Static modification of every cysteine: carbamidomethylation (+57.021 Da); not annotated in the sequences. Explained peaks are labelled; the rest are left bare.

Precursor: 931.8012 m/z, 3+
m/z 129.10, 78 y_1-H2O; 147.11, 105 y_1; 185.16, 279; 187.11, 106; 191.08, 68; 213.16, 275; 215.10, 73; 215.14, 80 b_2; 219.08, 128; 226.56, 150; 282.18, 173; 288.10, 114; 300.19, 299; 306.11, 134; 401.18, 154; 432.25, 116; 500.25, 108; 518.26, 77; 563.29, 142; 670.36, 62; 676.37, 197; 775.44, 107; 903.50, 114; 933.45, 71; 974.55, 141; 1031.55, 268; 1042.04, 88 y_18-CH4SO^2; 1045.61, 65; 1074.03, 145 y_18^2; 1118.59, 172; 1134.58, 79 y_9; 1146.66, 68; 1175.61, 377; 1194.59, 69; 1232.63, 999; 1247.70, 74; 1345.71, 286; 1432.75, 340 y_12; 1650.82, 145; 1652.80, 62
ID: LTMSITPPLM[Oxidation]EMLANPDLQNKYEK
Estimated probability: 30%
Alternative assignments: LTMSITPPLMEM[Oxidation]LANPDLQNKYEK [25%]
Observed mass: 2792.382 Da
Another precursor seems to contribute: IVSMSLGGSGAQVLMDAVK (2+, m/z 931.99): b_2 213.16, b_3 300.19, y_4 432.25, b_5 518.26, y_5 563.29, y_6 676.37, y_7 775.44, y_8 903.50, y_10 1031.55, y_11 1118.59, y_12 1175.61, y_13 1232.63, y_14 1345.71, y_17 1650.82

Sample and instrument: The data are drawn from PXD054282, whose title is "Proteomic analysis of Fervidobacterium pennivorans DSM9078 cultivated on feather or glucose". Material from Fervidobacterium pennivorans DSM 9078 was analysed. Conditions of this sample: strain: DSM 9078; genome: CP003260. Enzyme used for proteolysis: trypsin. For these measurements the instrument was Orbitrap Exploris 480.